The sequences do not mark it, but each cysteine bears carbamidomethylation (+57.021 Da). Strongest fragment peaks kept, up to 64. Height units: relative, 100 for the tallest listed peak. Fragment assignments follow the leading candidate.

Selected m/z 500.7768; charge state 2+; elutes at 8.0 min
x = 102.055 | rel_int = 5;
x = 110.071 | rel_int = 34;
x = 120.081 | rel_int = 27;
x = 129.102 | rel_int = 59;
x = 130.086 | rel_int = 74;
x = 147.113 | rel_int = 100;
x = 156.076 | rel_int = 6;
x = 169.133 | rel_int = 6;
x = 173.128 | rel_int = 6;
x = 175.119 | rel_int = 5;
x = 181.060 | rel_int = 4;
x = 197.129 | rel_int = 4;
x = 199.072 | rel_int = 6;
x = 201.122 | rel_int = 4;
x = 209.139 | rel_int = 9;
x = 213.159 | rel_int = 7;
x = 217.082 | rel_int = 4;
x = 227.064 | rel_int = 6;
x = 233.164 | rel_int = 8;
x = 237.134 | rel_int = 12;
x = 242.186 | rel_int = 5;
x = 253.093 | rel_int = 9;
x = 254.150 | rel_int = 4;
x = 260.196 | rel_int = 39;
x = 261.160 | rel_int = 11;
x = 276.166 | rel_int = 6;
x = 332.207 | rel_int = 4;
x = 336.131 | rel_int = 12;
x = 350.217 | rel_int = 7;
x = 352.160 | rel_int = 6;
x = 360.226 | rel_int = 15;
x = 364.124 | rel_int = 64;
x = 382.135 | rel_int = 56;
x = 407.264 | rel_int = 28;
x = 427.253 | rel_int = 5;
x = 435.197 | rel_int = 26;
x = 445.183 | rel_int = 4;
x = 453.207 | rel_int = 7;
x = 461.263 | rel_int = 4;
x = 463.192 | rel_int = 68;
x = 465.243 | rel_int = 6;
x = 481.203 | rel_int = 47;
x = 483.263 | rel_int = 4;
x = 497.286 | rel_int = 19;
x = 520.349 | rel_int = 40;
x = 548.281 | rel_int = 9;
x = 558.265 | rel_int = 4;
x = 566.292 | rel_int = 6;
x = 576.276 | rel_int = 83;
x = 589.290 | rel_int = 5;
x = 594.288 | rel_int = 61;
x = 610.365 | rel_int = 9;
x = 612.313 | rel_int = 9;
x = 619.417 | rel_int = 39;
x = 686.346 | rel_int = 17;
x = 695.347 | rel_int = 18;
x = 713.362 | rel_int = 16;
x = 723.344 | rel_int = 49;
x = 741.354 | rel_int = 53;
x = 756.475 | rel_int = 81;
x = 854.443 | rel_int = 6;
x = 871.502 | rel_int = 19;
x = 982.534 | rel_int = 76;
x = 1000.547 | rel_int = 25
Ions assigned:
- y1 +K, 147.113
- y2 +I, 260.196
- y3 +F, 407.264
- y4 +L, 520.349
- y5 +V, 619.417
- y6 +H, 756.475
- y7 +D, 871.502
- b3 +EDH, 382.135
- b4 +V, 481.203
- b5 +L, 594.288
- b6 +F, 741.354
- b7 +I, 854.443
- y1-H2O, 129.102
- y1-NH3, 130.086
- y2-H2O, 242.186
- y7-H2O++, 427.253
- b2-H2O, 227.064
- b3-H2O, 364.124
- b4-H2O, 463.192
- b5-H2O, 576.276
- b6-H2O, 723.344
- a1, 102.055
- a2, 217.082
- a4, 453.207
- a5, 566.292
- a6, 713.362
- precursor, 1000.547
- int HV-CO, 209.139
- int VL, 213.159
- int LF-CO, 233.164
- int HV, 237.134
- int DH, 253.093
- int LF, 261.160
- int HVL, 350.217
- int DHV, 352.160
- int VLF, 360.226
- int DHVL, 465.243
- int HVLF, 497.286
- immonium H, 110.071
- immonium F, 120.081
Ranked matches: {"EDHVLFIK": 0.99}
Modified residues: none; Theoretical neutral mass: 999.5389 Da; Intensity explained: 83%; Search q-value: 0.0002; Measured neutral mass: 999.539 Da

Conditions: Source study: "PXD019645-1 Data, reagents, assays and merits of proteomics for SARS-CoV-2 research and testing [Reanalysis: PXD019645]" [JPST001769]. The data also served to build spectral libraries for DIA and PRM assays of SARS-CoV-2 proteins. Digestion protease: trypsin. Source instrument: Orbitrap Fusion Lumos.